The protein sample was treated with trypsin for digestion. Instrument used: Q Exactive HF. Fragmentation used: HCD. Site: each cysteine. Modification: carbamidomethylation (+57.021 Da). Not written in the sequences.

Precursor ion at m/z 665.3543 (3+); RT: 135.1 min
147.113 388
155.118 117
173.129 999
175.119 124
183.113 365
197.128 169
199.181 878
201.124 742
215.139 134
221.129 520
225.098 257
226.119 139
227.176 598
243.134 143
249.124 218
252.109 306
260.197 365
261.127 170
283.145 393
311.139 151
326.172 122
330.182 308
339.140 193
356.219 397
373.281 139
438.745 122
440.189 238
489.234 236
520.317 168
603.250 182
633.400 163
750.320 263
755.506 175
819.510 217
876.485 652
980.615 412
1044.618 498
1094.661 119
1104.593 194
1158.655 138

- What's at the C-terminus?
  Lysine (K)

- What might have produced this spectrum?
  VTFYTSHNPQSVLM(+15.99)ILK
Confidence: 0.99
Alternative assignments: none found

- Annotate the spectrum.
  - y1, 147.113
- a2, 173.129
- b2-H2O, 183.113
- b2, 201.124
- y2, 260.197
- b3-H2O, 330.182
- int(SHN), 339.140
- y3, 373.281
- int(TSHN), 440.189
- y4, 520.317
- y5, 633.400
- y7-CH4SO, 755.506
- y9-CH4SO, 980.615
- y9, 1044.618
- y10-CH4SO, 1094.661
- y10, 1158.655

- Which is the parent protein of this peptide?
  ZZ-type domain-containing protein (sqst-1, Q22436, Caenorhabditis elegans), residues 15 to 31.

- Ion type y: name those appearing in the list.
  y1, y2, y3, y4, y5, y9 and y10.

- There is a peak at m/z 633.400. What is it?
  m/z: 633.400 | Ion: y5 | Description: the last 5 residues (LMILK), charge 1+

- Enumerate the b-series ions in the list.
  b2.